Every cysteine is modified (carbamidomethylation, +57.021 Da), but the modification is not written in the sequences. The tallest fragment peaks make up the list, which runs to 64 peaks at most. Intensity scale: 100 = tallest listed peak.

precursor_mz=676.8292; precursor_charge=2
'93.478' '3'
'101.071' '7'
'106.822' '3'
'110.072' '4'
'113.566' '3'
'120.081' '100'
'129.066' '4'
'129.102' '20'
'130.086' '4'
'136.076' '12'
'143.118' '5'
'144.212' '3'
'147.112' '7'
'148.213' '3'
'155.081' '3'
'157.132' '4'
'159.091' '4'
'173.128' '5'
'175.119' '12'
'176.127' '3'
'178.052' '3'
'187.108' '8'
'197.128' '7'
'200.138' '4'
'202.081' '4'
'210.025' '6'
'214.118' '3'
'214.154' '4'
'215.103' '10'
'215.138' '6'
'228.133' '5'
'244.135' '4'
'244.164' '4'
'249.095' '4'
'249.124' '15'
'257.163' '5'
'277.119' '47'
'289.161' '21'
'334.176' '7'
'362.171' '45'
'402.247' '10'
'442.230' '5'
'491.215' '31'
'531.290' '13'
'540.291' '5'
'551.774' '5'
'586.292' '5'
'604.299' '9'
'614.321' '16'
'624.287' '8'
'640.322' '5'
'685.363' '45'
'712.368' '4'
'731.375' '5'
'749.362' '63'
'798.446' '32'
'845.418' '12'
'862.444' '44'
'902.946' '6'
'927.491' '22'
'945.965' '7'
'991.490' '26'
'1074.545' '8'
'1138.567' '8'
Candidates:
1) [+27.9949]-SVFEIAM[+15.9949]ELNR	highly likely, 85%
Chemical formula: C58H93N15O20S | Matched intensity: 73% | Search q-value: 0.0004 | From protein: Lipoamide acyltransferase component of branched-chain alpha-keto acid dehydrogenase complex, mitochondrial (Dbt, P53395) | Position in protein: 366-376 | Precursor neutral mass: 1351.644 Da | Residues whose order the peaks leave open: S1-V2, A6-M7
What each peak is:
175.119	y1
289.161	y2
402.247	y3
531.290	y4
749.362	y6
862.444	y7
991.490	y8
1138.567	y9
215.103	b2
362.171	b3
491.215	b4
604.299	b5
685.363	y6-64
798.446	y7-64
845.418	y7-17
927.491	y8-64
586.292	b5-18
187.108	a2
334.176	a3
200.138	int. LN-28
228.133	int. LN
249.124	int. FE-28
277.119	int. FE
120.081	immonium F

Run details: Origin (species): Mus musculus. The sample: material: keratinocytes; genotype: Cre-inducible TurboID-MAP3K1 transgenic. The peptides result from digestion with trypsin. Spectra from Orbitrap Eclipse, fragmentation method HCD.